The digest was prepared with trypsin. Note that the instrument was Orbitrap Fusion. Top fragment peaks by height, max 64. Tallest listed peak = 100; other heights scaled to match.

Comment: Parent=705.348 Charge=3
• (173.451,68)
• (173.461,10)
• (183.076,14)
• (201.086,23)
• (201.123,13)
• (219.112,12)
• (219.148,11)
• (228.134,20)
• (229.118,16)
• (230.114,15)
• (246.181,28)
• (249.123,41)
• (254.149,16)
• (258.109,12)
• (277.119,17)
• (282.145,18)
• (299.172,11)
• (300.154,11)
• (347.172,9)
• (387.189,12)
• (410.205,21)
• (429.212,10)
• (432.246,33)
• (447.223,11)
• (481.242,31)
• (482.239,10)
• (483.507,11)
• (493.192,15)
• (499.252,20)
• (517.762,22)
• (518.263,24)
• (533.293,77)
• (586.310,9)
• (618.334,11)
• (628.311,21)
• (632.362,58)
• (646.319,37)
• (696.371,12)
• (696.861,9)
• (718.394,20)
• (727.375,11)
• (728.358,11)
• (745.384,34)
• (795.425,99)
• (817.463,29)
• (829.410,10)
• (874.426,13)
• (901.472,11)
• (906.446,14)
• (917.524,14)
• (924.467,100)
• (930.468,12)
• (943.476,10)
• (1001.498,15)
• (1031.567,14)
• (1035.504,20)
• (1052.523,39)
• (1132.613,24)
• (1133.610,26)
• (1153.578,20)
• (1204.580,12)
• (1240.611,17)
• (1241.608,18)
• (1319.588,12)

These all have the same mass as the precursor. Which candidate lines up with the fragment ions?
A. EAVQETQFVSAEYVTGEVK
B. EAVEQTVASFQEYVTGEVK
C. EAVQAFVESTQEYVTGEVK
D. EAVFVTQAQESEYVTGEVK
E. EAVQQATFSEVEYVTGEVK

EAVQAFVESTQEYVTGEVK, option C.

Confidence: very strong
Peak identities: 924.467 (y8), 795.425 (y7), 533.293 (y5), 632.362 (y6), 1052.523 (y9), 646.319 (b6), 745.384 (b7), 432.246 (y4), 481.242 (b5-H2O), 246.181 (y2), 518.263 (y9-H2O²⁺ iso1), 201.086 (b2), 517.762 (y9-H2O²⁺), 628.311 (b6-H2O), 410.205 (b4-H2O), 1153.578 (y10), 499.252 (b5), 228.134 (VQ internal), 1035.504 (y9-NH3), 282.145 (b3-H2O), 1241.608 (y11 iso1), 1240.611 (y11), 229.118 (VE internal), 230.114 (TQ internal), 183.076 (b2-H2O), 906.446 (y8-H2O), 874.426 (b8), 201.123 (VT internal), 387.189 (VTGE internal), 219.112 (AF internal), 258.109 (QE internal), 299.172 (AVQ internal), 447.223 (AFVE internal), 728.358 (b7-NH3), 727.375 (b7-H2O), 300.154 (b3), 347.172 (QAF internal)